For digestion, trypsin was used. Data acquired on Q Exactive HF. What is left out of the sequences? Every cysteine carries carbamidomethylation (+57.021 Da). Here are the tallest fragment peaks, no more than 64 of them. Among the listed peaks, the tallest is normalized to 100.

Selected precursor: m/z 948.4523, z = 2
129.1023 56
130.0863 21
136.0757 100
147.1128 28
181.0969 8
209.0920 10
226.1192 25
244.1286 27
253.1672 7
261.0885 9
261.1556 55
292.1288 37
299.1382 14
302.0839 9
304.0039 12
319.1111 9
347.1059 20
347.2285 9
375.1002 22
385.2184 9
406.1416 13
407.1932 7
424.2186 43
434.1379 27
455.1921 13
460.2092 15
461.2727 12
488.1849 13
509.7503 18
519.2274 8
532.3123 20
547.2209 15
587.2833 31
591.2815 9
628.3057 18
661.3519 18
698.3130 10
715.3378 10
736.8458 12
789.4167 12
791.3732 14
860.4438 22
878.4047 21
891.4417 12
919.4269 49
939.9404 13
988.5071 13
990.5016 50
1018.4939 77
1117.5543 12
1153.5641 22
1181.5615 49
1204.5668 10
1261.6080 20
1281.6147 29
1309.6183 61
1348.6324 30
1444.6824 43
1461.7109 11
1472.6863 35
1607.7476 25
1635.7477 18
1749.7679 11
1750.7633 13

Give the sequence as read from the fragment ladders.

Converting the precursor at m/z 948.4523 (2+) to neutral mass gives 1894.890 Da.

In the y series, reading runs from the C-terminus and begins at water plus a proton (19.018):
y1 147.1128: +128.0950 = K
y2 261.1556: +114.0428 = N
y3 424.2186: +163.0630 = Y
y4 587.2833: +163.0647 = Y
y5 715.3378: +128.0545 = Q
y6 878.4047: +163.0669 = Y
MH+ - last y ion: 1017.49 = a gap of unknown composition

b series read N-terminus first; origin at a proton (1.007):
b(n) 385.2184: +384.2111 = a gap of unknown composition
b(n) 628.3057: +243.0873 = possibly D + Q, or E + N, or G + W (order not shown)
b(n) 791.3732: +163.0675 = Y
b(n) 919.4269: +128.0537 = Q
b(n) 1018.4939: +99.0670 = V
b(n) 1181.5615: +163.0676 = Y
b(n) 1309.6183: +128.0568 = Q
b(n) 1472.6863: +163.0680 = Y
b(n) 1635.7477: +163.0614 = Y
Final b -> MH+ less water: 242.14 = possibly E + L/I, or K + N (order not shown)

Result: [gap 384.2111][gap 243.0873]YQVYQYYNK, incomplete where a mass is shown.

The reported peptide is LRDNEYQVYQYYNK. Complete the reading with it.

LRD accounts for the 384.2111 gap (calc. 384.212).
NE accounts for the 243.0873 gap (calc. 243.086).
The whole peptide comes to 1894.885 Da, against 1894.890 measured.

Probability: 0.99
Fragment ions:
mz,ion
129.1023,y1-H2O+
130.0863,y1-NH3+
136.0757,imm(Y)
147.1128,y1+
244.1286,y2-NH3+
253.1672,b2-NH3+
261.1556,y2+
292.1288,internal-YQ
385.2184,b3+
407.1932,y3-NH3+
424.2186,y3+
455.1921,internal-YQY
509.7503,b8++
587.2833,y4+
591.2815,b9++
628.3057,b5+
698.3130,y5-NH3+
715.3378,y5+
736.8458,b11++
791.3732,b6+
878.4047,y6+
919.4269,b7+
939.9404,prec-NH3++
990.5016,a8+
1018.4939,b8+
1153.5641,a9+
1181.5615,b9+
1281.6147,a10+
1309.6183,b10+
1444.6824,a11+
1472.6863,b11+
1607.7476,a12+
1635.7477,b12+
1749.7679,b13+
1750.7633,b13+ isotope